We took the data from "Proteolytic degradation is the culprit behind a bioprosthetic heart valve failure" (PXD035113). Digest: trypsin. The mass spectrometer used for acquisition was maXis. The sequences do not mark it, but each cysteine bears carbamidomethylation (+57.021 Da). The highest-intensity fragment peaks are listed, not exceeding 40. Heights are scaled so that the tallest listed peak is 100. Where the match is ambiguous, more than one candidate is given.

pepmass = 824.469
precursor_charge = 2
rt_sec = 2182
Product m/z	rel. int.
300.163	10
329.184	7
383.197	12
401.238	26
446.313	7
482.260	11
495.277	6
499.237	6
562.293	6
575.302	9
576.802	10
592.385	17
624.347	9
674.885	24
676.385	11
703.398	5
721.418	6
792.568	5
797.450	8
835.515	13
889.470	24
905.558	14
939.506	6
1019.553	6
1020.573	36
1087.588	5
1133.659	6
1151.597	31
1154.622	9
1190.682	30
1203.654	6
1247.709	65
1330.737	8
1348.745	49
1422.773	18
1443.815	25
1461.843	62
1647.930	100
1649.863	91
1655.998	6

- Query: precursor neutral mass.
  The m/z less the proton mass (1.00728), all multiplied by 2, is 1646.923 Da.

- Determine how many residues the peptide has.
  16 amino acid residues.

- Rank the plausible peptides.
  SVLTGGLDALEFIGKK
Match confidence: 99%

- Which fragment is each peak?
  592.385: y5
721.418: y6
905.558: y8
1020.573: y9
1133.659: y10
1190.682: y11
1247.709: y12
624.347: y12(2+)
1348.745: y13
674.885: y13(2+)
1461.843: y14
401.238: b4
1330.737: y13-H2O
1443.815: y14-H2O
1647.930: prec
329.184: LTGG internal

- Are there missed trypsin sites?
  1, on the C-terminal side of K15.